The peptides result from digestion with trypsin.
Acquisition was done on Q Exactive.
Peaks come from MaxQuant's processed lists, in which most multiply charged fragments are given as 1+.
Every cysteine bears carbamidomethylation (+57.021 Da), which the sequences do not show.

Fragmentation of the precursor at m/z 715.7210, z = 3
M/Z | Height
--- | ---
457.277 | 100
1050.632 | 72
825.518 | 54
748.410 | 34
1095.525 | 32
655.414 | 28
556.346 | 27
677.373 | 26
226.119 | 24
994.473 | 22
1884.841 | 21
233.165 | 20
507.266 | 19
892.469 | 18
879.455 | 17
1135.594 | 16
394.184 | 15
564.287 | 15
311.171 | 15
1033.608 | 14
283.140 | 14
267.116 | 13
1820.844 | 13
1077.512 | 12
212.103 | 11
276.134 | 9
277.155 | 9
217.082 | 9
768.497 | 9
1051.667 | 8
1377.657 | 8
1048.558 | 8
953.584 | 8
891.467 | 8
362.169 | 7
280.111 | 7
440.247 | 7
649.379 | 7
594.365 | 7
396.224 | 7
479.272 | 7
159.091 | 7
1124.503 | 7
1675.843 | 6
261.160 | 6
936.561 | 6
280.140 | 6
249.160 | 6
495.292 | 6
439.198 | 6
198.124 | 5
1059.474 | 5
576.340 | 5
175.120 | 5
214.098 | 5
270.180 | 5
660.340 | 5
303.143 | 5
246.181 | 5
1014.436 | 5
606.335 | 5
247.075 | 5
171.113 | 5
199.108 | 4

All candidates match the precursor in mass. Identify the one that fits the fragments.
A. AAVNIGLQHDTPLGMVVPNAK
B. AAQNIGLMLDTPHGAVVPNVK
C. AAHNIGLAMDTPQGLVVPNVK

C: AAHNIGLAMDTPQGLVVPNVK.

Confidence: high
Annotation: 171.113 = IG internal; 198.124 = PQ-CO internal; 199.108 = TP internal; 212.103 = PN internal; 217.082 = DT internal; 226.119 = PQ internal; 246.181 = y2; 247.075 = MD internal; 270.180 = GLV internal; 280.140 = b3; 283.140 = PQG internal; 311.171 = VPN internal; 394.184 = b4; 396.224 = PQGL internal; 440.247 = y4-NH3; 457.277 = y4; 479.272 = a5; 495.292 = PQGLV internal; 507.266 = b5; 556.346 = y5; 564.287 = b6; 576.340 = y11²⁺; 594.365 = PQGLVV internal; 649.379 = a7; 655.414 = y6; 660.340 = b7-NH3; 677.373 = b7; 748.410 = b8; 768.497 = y7; 825.518 = y8; 879.455 = b9; 953.584 = y9; 994.473 = b10; 1033.608 = y10-NH3; 1050.632 = y10; 1077.512 = b11-H2O; 1095.525 = b11; 1377.657 = b14